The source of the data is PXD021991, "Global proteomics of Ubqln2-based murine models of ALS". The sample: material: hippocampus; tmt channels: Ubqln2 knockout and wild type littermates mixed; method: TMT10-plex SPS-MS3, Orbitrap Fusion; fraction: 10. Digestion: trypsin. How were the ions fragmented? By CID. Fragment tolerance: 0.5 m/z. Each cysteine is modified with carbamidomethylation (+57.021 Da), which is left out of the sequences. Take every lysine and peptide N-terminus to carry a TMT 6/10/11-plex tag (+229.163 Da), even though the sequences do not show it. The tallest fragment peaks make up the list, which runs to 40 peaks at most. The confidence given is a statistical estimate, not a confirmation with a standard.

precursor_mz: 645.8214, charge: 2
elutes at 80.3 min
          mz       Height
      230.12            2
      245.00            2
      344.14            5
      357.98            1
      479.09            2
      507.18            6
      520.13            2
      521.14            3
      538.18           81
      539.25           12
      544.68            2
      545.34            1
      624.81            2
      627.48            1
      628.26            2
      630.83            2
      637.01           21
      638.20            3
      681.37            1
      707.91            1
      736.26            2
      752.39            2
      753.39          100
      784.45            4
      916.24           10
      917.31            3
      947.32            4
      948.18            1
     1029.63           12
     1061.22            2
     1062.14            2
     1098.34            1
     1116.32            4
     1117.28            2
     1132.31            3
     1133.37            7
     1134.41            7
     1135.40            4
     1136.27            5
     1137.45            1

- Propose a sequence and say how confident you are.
  1) NYMDYLSR (confidence 0.99)

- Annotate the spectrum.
  245.00 -> y2-NH3+, 344.14 -> b1+, 507.18 -> b2+, 521.14 -> y4-NH3+, 538.18 -> y4+, 539.25 -> y4+ isotope, 637.01 -> prec-H2O++, 753.39 -> b4+, 784.45 -> y6+, 916.24 -> b5+, 917.31 -> b5+ isotope, 947.32 -> y7+, 948.18 -> y7+ isotope, 1029.63 -> b6+, 1116.32 -> b7+, 1117.28 -> b7+ isotope

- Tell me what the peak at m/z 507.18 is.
  The peak at m/z 507.18 is b2+: the first 2 residues (NY), charge 1+.

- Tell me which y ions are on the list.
  y4, y6 and y7.